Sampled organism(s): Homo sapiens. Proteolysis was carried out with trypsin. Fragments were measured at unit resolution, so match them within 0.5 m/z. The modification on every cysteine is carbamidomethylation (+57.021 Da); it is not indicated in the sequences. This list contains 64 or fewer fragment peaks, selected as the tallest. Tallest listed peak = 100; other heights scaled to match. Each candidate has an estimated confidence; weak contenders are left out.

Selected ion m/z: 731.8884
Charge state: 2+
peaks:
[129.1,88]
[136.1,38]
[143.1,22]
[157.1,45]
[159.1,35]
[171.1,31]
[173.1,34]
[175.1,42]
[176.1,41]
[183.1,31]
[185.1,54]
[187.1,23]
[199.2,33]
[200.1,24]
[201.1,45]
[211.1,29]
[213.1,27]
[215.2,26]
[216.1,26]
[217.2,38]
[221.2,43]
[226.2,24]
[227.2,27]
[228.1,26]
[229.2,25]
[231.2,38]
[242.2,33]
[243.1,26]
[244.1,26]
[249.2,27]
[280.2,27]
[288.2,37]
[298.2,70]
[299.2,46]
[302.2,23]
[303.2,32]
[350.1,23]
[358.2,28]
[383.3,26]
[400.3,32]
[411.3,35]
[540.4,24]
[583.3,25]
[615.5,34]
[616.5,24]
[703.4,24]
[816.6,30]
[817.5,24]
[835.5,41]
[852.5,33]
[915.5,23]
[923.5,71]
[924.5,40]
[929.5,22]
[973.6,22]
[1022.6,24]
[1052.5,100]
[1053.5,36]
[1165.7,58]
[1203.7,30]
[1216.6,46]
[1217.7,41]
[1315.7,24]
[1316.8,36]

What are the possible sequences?
SPLLEACEFLRK
Confidence in the match: very strong

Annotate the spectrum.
[(303.2, "y2"), (852.5, "y6"), (923.5, "y7"), (1052.5, "y8"), (1165.7, "y9"), (185.1, "b2"), (298.2, "b3"), (411.3, "b4"), (540.4, "b5"), (1316.8, "b11"), (129.1, "y1-H2O"), (280.2, "b3-H2O"), (157.1, "a2"), (383.3, "a4"), (583.3, "y9(2+) or a6"), (924.5, "y7 13C"), (1053.5, "y8 13C")]